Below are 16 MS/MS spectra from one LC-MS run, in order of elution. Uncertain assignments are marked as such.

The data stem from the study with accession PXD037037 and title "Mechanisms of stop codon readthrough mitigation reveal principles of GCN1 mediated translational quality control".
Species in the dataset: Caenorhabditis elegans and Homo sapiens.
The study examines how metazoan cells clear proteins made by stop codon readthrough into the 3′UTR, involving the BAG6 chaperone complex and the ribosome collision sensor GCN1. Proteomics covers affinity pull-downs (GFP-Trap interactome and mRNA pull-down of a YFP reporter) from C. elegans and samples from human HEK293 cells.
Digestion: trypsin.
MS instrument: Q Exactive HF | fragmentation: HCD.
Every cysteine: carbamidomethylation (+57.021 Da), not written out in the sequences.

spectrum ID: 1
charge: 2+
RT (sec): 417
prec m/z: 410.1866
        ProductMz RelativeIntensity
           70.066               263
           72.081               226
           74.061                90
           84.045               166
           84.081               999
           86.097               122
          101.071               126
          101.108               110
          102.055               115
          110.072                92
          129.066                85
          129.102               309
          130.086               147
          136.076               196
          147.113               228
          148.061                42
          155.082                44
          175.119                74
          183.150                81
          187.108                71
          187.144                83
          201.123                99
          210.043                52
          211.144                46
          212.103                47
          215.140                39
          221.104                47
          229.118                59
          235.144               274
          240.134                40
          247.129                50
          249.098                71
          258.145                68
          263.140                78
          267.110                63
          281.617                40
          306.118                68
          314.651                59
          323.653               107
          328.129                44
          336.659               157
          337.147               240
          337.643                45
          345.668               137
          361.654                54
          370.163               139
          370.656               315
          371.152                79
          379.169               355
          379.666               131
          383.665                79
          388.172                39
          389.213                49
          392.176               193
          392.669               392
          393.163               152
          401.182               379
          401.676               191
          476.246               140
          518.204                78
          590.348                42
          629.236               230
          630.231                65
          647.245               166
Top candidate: no peptide assigned

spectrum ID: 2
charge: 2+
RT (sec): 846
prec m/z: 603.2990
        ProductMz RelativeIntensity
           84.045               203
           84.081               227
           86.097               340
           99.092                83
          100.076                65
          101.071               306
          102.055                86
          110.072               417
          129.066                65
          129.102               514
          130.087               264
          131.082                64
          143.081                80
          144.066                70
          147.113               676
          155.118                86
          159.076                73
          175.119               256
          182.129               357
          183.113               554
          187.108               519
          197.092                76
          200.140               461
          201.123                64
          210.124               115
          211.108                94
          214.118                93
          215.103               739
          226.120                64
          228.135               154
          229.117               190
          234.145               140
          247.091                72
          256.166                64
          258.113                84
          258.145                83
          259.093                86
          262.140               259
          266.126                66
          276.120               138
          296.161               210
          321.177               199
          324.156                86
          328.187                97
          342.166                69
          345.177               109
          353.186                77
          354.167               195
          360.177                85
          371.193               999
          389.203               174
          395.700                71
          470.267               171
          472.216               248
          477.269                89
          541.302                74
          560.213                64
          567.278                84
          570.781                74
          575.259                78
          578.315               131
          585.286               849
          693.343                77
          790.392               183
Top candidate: no peptide assigned

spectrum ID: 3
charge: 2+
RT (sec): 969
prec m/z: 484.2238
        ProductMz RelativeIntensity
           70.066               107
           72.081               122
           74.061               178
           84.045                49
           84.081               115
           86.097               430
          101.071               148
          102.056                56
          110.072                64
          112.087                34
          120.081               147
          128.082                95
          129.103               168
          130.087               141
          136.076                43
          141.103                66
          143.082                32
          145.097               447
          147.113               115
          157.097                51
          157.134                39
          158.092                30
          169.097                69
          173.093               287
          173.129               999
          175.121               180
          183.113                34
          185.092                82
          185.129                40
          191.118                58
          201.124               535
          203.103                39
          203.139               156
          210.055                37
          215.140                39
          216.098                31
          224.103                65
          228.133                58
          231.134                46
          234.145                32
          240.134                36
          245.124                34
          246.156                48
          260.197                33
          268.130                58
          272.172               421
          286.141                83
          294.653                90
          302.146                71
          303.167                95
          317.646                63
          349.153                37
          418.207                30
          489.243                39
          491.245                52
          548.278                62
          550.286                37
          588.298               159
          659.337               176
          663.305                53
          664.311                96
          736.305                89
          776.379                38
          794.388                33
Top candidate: not identified

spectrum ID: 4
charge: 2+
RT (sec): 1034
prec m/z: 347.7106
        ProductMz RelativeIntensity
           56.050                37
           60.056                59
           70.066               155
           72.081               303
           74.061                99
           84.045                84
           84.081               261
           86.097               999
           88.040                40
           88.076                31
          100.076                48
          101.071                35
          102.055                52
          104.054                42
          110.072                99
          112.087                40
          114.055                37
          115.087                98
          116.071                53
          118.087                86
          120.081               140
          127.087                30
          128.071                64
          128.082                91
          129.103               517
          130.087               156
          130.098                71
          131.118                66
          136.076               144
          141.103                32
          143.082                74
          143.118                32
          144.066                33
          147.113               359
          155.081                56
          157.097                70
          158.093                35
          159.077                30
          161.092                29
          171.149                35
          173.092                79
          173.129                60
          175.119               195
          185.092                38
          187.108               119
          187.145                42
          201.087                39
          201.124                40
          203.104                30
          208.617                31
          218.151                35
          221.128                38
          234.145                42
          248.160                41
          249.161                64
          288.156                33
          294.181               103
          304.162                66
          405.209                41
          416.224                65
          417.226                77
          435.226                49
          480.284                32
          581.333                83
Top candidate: not identified

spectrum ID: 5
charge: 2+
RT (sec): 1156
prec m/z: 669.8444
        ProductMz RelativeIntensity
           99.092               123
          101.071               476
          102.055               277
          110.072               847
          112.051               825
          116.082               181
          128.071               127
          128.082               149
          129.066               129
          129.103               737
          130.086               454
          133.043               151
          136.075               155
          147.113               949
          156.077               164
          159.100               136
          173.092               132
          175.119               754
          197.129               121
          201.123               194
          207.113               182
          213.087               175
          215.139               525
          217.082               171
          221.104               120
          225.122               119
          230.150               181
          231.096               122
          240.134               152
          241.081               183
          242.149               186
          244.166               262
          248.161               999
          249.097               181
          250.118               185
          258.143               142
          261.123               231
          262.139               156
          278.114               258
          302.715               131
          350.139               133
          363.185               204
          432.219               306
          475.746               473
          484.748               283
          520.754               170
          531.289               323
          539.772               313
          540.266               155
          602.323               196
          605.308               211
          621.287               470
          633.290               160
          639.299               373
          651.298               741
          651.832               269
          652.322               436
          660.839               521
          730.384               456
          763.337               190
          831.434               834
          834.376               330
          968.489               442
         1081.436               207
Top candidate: unknown

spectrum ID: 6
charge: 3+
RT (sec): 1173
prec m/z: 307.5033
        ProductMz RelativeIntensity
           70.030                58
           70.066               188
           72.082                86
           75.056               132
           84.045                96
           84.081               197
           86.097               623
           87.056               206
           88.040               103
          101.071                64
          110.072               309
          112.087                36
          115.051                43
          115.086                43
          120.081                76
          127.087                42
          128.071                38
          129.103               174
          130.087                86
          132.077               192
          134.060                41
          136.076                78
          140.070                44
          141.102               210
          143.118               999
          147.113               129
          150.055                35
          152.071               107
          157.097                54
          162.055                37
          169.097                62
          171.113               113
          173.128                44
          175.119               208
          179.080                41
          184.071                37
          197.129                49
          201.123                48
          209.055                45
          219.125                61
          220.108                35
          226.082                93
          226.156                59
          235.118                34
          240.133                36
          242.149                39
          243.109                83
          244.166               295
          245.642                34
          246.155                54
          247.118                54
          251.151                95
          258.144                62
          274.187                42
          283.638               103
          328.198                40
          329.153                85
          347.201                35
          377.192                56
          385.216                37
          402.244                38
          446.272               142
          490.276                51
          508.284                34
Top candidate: unassigned

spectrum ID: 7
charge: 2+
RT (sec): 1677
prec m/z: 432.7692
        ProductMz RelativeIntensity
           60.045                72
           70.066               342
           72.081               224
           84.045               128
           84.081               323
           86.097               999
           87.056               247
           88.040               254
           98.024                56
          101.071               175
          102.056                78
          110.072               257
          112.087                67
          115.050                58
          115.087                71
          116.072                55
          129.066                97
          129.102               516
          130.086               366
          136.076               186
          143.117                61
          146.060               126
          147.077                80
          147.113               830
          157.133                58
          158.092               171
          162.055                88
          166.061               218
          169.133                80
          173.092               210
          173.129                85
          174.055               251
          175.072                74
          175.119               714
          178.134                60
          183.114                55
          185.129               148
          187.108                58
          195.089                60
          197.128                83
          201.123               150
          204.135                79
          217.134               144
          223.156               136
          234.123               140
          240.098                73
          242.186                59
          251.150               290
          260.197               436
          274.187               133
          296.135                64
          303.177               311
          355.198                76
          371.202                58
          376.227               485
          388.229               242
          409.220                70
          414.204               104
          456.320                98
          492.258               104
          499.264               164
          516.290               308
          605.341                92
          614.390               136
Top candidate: LHGTPVIK (confidence 70%) or something unlisted (confidence 30%)
Interpreted peaks: 70.066 [imm. P]; 72.081 [imm. V]; 84.081 [imm. K-NH3]; 86.097 [imm. L/I]; 110.072 [imm. H]; 129.102 [y1-H2O]; 130.086 [y1-NH3]; 147.113 [y1]; 169.133 [int PV-CO]; 195.089 [int HG]; 197.128 [int PV]; 223.156 [a2]; 242.186 [y2-H2O]; 251.150 [b2]; 260.197 [y2]; 296.135 [int HGT]; 303.177 [b6++]; 355.198 [int GTPV]; 376.227 [y7++]; 409.220 [b4]; 456.320 [y4]; 605.341 [b6]; 614.390 [y6]

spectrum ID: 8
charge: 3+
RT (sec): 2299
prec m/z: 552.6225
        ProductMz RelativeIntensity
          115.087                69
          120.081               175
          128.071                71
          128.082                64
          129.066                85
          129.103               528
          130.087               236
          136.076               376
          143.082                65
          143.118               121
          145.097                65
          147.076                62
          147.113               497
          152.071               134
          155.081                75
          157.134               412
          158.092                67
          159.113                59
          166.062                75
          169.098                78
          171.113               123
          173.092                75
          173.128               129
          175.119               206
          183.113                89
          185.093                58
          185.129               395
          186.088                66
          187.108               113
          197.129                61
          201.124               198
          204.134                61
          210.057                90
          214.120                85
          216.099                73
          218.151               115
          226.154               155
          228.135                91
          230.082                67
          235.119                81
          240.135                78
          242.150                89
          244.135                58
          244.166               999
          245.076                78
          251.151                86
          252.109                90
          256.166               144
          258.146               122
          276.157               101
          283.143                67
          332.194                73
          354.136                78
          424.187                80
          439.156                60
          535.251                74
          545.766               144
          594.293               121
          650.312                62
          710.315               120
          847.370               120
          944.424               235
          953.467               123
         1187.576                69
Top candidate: IAAVNPHGEGIHTDPK (confidence 90%)
Calculated mass: 1654.8427 Da
Share of listed intensity explained: 44%
Source protein: Mesocentin (dig-1, Q09165)
Taxon: Caenorhabditis elegans
Interpreted peaks: 129.103 [y1-H2O]; 130.087 [y1-NH3]; 147.113 [y1]; 157.134 [a2]; 185.129 [b2]; 226.154 [y2-H2O]; 242.150 [int AAV]; 244.166 [y2]; 256.166 [b3]; 545.766 [y10++]; 594.293 [y11++]; 953.467 [y9]; 1187.576 [y11]

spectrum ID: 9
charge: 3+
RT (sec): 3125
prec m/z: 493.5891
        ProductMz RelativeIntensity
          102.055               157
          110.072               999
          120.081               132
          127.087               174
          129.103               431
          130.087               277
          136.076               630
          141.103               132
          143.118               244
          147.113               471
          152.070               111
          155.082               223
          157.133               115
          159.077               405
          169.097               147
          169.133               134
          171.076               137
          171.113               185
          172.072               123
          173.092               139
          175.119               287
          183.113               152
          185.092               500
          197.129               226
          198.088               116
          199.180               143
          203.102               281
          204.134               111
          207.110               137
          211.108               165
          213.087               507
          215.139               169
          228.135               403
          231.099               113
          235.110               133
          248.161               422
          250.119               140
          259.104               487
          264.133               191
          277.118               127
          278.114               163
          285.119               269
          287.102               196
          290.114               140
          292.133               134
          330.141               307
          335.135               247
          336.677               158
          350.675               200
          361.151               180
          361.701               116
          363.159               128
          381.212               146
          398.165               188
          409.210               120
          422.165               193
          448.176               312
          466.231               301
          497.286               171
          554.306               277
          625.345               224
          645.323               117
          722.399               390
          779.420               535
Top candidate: no confident match

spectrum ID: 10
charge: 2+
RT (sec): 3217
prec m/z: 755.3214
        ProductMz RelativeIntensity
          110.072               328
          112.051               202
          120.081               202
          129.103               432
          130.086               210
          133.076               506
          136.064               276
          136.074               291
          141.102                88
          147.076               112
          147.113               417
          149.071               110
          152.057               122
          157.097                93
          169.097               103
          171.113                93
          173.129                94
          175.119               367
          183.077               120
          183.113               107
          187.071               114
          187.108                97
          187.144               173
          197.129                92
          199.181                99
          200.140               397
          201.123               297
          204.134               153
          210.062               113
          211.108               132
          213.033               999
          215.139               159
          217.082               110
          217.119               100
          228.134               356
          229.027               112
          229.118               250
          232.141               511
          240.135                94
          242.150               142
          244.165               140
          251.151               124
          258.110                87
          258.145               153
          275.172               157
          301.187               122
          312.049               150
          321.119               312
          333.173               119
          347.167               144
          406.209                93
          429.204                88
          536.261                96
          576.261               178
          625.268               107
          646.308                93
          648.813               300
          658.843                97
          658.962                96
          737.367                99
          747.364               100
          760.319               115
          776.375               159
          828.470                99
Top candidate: no reliable match

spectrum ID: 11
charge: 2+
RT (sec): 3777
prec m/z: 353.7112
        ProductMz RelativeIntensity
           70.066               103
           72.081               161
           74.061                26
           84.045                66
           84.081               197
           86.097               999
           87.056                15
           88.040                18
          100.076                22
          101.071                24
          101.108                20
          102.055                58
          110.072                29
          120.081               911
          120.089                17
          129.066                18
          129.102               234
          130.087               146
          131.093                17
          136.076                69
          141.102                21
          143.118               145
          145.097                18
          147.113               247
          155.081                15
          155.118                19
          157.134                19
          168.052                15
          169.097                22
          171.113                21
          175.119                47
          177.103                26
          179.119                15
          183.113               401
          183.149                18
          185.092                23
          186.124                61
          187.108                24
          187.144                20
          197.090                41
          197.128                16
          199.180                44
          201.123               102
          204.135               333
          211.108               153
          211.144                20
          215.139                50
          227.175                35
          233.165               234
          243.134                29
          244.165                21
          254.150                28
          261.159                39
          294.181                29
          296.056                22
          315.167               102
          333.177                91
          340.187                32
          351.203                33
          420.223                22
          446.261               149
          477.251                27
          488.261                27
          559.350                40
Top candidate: no reliable match

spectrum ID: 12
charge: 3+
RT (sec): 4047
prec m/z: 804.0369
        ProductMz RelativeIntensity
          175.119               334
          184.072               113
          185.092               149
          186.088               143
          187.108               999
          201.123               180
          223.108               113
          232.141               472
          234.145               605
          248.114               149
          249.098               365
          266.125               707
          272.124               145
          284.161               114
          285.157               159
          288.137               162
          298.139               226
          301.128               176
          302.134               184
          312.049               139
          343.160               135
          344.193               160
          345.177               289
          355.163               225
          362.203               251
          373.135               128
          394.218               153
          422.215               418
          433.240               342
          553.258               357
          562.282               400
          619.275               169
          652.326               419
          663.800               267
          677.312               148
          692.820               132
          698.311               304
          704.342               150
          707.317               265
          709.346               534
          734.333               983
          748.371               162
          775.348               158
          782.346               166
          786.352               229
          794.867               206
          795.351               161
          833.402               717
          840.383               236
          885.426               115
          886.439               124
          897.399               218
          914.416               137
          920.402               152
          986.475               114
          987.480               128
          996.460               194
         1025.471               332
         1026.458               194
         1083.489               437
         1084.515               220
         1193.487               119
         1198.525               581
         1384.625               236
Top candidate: unknown

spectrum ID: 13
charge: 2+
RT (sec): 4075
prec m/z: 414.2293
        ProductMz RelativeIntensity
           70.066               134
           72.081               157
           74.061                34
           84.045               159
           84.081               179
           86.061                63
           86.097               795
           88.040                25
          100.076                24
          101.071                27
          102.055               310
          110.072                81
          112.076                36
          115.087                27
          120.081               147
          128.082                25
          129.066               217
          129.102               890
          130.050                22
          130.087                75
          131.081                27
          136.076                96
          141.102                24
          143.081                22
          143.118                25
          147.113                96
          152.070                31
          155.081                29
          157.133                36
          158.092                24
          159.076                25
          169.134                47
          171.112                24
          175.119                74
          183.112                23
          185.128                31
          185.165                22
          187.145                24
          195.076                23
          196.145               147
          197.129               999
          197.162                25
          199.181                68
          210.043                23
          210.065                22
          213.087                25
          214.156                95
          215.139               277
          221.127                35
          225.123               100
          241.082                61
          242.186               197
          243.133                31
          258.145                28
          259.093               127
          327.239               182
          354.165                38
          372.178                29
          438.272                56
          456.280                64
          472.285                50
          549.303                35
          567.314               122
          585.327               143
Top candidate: no peptide assigned

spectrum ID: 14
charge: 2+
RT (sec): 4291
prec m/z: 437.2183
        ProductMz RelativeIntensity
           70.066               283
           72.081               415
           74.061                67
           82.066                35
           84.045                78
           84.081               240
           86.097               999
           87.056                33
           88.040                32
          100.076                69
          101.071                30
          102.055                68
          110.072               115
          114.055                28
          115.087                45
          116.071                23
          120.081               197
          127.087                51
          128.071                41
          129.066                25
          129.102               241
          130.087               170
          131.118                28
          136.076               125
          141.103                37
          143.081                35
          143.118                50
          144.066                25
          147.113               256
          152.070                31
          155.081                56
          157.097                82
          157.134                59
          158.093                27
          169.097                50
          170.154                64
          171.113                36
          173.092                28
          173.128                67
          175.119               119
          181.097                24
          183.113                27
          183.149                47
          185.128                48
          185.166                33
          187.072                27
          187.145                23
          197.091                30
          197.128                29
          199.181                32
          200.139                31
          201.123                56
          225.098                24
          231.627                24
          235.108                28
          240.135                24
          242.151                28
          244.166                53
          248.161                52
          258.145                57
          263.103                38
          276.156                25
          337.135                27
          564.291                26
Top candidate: no reliable match

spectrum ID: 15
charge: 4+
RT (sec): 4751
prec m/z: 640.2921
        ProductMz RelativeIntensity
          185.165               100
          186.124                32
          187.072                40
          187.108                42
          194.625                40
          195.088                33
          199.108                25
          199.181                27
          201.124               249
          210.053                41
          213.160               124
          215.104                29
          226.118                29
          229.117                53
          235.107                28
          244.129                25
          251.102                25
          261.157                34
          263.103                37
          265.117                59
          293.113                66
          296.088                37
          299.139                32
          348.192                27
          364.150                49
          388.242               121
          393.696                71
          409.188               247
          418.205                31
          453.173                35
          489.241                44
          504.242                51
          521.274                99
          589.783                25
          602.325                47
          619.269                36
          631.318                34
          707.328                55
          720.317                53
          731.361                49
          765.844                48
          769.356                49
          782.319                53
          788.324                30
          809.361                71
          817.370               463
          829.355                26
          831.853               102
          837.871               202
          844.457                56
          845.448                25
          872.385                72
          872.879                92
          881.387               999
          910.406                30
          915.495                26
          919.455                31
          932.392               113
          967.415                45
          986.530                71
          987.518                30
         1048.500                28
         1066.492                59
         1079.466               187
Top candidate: not identified

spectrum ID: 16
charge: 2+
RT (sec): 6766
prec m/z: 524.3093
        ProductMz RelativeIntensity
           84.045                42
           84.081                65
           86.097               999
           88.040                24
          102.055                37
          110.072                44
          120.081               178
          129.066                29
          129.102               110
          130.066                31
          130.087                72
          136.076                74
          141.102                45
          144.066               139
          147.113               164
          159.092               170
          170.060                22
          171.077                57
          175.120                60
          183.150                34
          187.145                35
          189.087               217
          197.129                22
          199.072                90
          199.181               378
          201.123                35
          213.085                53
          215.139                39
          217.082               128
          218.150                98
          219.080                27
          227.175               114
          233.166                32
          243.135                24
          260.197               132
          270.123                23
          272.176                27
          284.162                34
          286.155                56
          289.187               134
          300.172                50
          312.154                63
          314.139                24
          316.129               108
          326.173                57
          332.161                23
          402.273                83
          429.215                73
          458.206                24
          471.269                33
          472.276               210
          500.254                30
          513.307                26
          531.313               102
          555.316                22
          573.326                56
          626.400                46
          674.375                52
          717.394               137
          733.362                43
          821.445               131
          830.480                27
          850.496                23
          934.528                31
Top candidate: ILFTTPDLK (confidence 98%)
Calculated mass: 1046.6012 Da
Share of listed intensity explained: 51%
Interpreted peaks: 84.081 [imm. K-NH3]; 86.097 [imm. L/I]; 88.040 [imm. D]; 120.081 [imm. F]; 129.102 [y1-H2O]; 130.087 [y1-NH3]; 147.113 [y1]; 199.181 [a2]; 213.085 [int PD]; 227.175 [b2]; 260.197 [y2]; 326.173 [int PDL]; 472.276 [y4]; 555.316 [y5-H2O]; 573.326 [y5]; 674.375 [y6]; 821.445 [y7]; 934.528 [y8]